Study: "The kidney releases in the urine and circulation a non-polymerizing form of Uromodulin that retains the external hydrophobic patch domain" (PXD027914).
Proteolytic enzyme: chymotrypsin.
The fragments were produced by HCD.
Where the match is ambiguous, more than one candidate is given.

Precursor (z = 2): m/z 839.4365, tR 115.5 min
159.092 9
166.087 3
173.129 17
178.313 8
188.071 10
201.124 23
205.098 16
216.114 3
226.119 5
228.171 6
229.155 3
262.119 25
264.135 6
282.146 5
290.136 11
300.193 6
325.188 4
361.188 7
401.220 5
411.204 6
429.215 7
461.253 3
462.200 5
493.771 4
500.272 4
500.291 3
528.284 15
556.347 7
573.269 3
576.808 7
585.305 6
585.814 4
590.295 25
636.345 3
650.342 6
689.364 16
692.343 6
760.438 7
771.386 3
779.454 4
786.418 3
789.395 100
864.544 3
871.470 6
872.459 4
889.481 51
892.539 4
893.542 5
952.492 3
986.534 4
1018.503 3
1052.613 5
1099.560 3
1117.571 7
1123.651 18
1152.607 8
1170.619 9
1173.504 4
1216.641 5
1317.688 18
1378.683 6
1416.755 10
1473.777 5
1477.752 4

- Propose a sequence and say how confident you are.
  TVVKQGFEPPSFVGW, probability 0.99

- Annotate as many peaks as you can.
  789.395 (y7); 889.481 (b8); 262.119 (y2); 201.124 (b2); 1317.688 (b12); 173.129 (a2); 205.098 (y1); 528.284 (PPSFV internal); 1416.755 (b13); 159.092 (Imm-W); 1170.619 (b11); 1152.607 (b11-H2O); 429.215 (PPSF internal); 361.188 (y3); 556.347 (b5); 576.808 (b11-H2O^2+); 760.438 (b7); 264.135 (PPS-H2O internal); 1378.683 (y12); 692.343 (y6); 228.171 (VK internal); 871.470 (b8-H2O); 300.193 (b3); 585.305 (PPSFVG internal); 650.342 (b12-H2O^2+); 462.200 (QGFE internal); 282.146 (PPS internal); 1473.777 (b14); 986.534 (b9); 872.459 (b8-NH3); 493.771 (b9^2+); 1477.752 (y13); 585.814 (b11^2+); 461.253 (KQGF internal); 771.386 (y7-H2O)

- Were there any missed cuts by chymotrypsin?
  2 in total, after F7 and F12.

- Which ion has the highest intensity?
  The annotation at m/z 789.395 is y7, which stands for the last 7 residues (PPSFVGW), charge 1+.

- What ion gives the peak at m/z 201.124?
  At m/z 201.124: b2, corresponding to the first 2 residues (TV), charge 1+.

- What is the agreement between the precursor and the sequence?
  Using the theoretical m/z of 839.4354, one obtains an error of +1.3 ppm.